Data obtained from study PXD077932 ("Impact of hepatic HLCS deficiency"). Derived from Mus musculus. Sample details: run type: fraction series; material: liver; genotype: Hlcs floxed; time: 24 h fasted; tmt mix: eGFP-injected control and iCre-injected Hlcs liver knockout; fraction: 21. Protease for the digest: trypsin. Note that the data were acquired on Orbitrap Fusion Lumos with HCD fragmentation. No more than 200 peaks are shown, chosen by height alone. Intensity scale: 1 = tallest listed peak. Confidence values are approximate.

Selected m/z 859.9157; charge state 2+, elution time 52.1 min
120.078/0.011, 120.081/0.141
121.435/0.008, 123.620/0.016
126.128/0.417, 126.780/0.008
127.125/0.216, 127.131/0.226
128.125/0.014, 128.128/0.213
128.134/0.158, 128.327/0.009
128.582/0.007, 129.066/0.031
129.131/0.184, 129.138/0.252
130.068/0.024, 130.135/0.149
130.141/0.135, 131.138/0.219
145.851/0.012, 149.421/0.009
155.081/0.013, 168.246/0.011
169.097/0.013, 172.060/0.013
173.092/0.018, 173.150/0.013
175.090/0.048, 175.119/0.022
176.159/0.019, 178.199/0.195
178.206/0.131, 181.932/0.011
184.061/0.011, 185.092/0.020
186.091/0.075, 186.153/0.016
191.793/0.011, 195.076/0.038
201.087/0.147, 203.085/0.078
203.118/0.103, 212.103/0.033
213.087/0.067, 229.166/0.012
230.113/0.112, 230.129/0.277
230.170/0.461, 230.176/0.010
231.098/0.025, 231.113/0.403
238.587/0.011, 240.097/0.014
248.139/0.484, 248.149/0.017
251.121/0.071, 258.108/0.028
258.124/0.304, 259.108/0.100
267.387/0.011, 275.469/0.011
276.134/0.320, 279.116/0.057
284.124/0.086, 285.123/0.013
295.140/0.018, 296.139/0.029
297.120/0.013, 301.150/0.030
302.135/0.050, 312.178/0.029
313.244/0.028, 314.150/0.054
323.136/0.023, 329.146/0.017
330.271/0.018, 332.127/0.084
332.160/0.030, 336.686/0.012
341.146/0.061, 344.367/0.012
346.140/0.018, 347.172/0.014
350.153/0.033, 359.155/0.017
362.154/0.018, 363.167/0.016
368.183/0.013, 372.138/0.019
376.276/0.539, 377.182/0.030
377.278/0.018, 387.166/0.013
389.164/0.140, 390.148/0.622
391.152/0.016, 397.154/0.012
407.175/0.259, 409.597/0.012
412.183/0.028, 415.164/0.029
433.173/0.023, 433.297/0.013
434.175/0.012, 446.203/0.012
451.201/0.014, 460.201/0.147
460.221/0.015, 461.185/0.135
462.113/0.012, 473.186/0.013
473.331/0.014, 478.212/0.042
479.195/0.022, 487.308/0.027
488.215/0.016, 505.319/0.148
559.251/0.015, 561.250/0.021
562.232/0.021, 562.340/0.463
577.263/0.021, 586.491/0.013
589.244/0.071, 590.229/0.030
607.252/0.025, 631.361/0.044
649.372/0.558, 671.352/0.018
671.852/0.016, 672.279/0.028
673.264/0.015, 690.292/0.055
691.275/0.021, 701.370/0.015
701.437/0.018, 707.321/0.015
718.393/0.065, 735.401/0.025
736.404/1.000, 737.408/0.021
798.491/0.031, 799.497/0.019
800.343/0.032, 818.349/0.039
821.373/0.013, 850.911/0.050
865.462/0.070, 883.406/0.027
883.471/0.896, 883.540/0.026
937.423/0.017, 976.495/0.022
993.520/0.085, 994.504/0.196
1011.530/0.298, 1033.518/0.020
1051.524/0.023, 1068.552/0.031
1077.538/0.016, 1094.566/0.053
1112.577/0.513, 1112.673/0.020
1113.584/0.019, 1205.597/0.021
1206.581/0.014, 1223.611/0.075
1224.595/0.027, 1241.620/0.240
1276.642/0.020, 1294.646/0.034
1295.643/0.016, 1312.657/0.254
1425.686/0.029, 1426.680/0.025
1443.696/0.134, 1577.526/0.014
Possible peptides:
* QFMAETQFSSGEK[+229.1629]	0.99
Mods: a TMT 6/10/11-plex tag on K13; Elemental formula: C72[13C]4H116N17[15N]O25S; Monoisotopic mass: 1717.8184 Da; Intensity explained: 81%; Source protein: Caprin-1 (Caprin1, Q60865)
Marked peaks:
376.28: y1
505.32: y2
562.34: y3
649.37: y4
736.40: y5
883.47: y6
1011.53: y7
1112.58: y8
1241.62: y9
1312.66: y10
1443.70: y11
276.13: b2
407.18: b3
478.21: b4
607.25: b5
487.31: y2-H2O
631.36: y4-H2O
718.39: y5-H2O
865.46: y6-H2O
993.52: y7-H2O
994.50: y7-NH3
1094.57: y8-H2O
1223.61: y9-H2O
1224.60: y9-NH3
1294.65: y10-H2O
1425.69: y11-H2O
258.12: b2-H2O
259.11: b2-NH3
389.16: b3-H2O
390.15: b3-NH3
460.20: b4-H2O
461.19: b4-NH3
589.24: b5-H2O
590.23: b5-NH3
690.29: b6-H2O
691.28: b6-NH3
818.35: b7-H2O
248.14: a2
850.91: precursor-H2O^2
173.09: int(AE-CO)
175.09: int(MA-CO)
201.09: int(AE)
203.09: int(MA)
212.10: int(TQ-H2O)
213.09: int(ET-H2O)
230.11: int(TQ)
231.10: int(ET)
251.12: int(FM-CO)
279.12: int(FM)
284.12: int(AET-H2O)
302.14: int(AET)
332.13: int(MAE)
341.15: int(ETQ-H2O)
350.15: int(FMA)
359.16: int(ETQ)
363.17: int(QFS)
377.18: int(TQF)
433.17: int(MAET)
479.20: int(FMAE)
120.08: imm. F
230.17: intact tag
126.13: tag reporter
127.13: tag reporter
127.13: tag reporter
128.13: tag reporter
128.13: tag reporter
128.13: tag reporter
129.13: tag reporter
129.14: tag reporter
130.14: tag reporter
130.14: tag reporter
131.14: tag reporter
377.28: y1 13C
391.15: b3-NH3 13C
434.18: int(MAET) 13C
737.41: y5 13C
1113.58: y8 13C
1295.64: y10-H2O 13C
1426.68: y11-H2O 13C